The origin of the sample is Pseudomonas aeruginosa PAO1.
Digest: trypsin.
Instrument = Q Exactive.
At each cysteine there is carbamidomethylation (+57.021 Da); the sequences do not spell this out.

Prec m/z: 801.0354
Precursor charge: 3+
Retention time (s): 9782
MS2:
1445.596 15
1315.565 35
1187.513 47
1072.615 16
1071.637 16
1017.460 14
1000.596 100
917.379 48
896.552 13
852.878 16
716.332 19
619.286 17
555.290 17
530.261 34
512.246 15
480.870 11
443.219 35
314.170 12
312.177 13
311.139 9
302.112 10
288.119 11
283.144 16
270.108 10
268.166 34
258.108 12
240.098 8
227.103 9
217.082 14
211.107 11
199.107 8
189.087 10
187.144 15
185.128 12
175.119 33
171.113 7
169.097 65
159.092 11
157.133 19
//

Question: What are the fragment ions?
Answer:
  175.119 y1 +R
  312.177 y2 +H
  443.219 y3 +M
  917.379 y7
  1187.513 y10 +GNV
  1315.565 y11 +Q
  169.097 b2 +PA
  268.166 b3 +V
  530.261 b5 +FD
  512.246 b5-H2O
  171.113 int. AV
  240.098 int. QE-H2O
  258.108 int. QE
  302.112 int. DW
  159.092 imm. W

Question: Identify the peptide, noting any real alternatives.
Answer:
#1 PAVFDWLQEQGNVDETEMHR (confidence 99%)

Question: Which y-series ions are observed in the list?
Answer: y1, y2, y3, y7, y10 and y11.

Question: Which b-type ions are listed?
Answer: b2, b3 and b5.